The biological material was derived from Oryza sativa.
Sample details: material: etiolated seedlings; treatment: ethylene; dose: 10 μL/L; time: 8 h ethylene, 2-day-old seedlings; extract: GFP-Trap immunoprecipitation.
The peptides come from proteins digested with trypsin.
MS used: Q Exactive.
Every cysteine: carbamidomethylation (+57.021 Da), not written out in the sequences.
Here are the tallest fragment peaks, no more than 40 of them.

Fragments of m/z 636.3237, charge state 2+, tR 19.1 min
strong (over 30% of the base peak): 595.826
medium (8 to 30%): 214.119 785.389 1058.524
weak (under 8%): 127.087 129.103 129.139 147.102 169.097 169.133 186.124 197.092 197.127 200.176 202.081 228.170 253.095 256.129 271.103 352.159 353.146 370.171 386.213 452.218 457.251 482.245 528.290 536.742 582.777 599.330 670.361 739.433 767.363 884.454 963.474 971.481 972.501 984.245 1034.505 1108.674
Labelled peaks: 186.12 -> a2 | 197.09 -> b2-NH3 | 214.12 -> b2 | 370.17 -> b4-H2O | 386.21 -> y4 | 457.25 -> y5 | 528.29 -> y6 | 599.33 -> y7 | 670.36 -> y8 | 785.39 -> y9 | 884.45 -> y10 | 971.48 -> y11 | 1058.52 -> y12
Rank 1: VNSSVDAAAAGGPR
Assignment confidence: 0.99
Chemical formula: C51H86N18O20 | Precursor mass error: +4.9 ppm | Species: Oryza sativa | Observed mass: 1270.633 Da